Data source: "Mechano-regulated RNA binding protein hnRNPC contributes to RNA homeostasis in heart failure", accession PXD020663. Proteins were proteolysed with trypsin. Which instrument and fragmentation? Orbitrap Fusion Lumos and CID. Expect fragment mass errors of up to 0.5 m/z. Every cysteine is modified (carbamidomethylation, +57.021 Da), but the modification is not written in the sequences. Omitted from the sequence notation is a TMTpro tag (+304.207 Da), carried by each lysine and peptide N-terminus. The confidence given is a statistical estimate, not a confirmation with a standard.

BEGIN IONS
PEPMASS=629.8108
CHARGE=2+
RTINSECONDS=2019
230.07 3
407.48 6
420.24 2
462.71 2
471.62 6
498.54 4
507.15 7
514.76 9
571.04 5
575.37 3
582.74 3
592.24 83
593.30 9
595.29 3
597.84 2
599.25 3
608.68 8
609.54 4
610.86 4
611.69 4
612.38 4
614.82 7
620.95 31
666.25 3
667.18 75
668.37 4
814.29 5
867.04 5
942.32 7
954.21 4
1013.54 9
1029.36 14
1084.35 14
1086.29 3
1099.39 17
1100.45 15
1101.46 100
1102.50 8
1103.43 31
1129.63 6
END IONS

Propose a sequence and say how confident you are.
{"SCDFQAAR": "99%"}

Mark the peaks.
y5 = 592.24 | y5 iso1 = 593.30 | precursor-H2O²⁺ = 620.95 | b3 = 667.18 | b3 iso1 = 668.37 | b4 = 814.29 | b5 = 942.32 | b6 = 1013.54 | b7 = 1084.35

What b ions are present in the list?
b3, b4, b5, b6 and b7.

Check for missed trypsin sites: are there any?
There are none.

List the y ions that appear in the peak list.
y5.